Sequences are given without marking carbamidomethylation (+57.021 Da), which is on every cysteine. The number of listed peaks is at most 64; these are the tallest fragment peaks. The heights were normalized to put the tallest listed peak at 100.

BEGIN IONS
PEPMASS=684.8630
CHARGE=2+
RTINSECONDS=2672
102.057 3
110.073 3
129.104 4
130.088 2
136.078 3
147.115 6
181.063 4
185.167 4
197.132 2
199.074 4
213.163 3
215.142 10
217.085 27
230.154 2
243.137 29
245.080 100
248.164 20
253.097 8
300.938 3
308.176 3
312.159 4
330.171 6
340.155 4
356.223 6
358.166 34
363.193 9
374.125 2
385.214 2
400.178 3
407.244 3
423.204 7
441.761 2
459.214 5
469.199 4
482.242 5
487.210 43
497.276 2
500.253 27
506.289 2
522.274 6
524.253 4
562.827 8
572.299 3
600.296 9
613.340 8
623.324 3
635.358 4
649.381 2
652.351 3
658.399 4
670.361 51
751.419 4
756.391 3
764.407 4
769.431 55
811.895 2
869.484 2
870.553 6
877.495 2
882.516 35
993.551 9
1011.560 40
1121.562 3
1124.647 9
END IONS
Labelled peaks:
y1 147.115
y2 248.164
y3 363.193
y4 500.253
y5 613.340
y6 670.361
y7 769.431
y8 882.516
y8++ 441.761
y9 1011.560
y9++ 506.289
y10 1124.647
y10++ 562.827
b2 245.080
b3 358.166
b4 487.210
b5 600.296
b7 756.391
b10 1121.562
y1-H2O 129.104
y1-NH3 130.088
y2-H2O 230.154
y4-H2O 482.242
y6-H2O 652.351
y7-H2O 751.419
y9-H2O 993.551
y9-H2O++ 497.276
b3-H2O 340.155
b4-H2O 469.199
a2 217.085
a3 330.171
a4 459.214
a5 572.299
int IV-CO 185.167
int IV 213.163
int EI-CO 215.142
int EI 243.137
int HD 253.097
int GIH 308.176
int IEI 356.223
int VGIH 407.244
int GIHD 423.204
E immonium 102.057
H immonium 110.073
Proposed peptide: DEIEIVGIHDTK, firm
Elemental formula: C59H97N15O22; Precursor mass error: +13.3 ppm; Matched intensity: 90%; Backbone bonds with an ion: 10 of 11; Protein's organism: Brochothrix thermosphacta; Precursor neutral mass: 1367.711 Da; Termini: one end was not made by the enzyme; Stretches of unproven order: D1-E2

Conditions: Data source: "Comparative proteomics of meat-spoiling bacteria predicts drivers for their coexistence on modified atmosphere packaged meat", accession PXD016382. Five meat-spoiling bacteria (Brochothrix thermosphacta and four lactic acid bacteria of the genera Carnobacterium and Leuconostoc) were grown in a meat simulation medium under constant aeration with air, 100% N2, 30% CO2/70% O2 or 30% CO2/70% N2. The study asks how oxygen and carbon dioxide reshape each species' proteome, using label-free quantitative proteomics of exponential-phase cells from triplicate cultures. Sample details: material: bacterial cells; medium: meat simulation medium; time: exponential growth phase. Proteolytic enzyme: trypsin. Data were collected with HCD fragmentation on Q Exactive HF-X.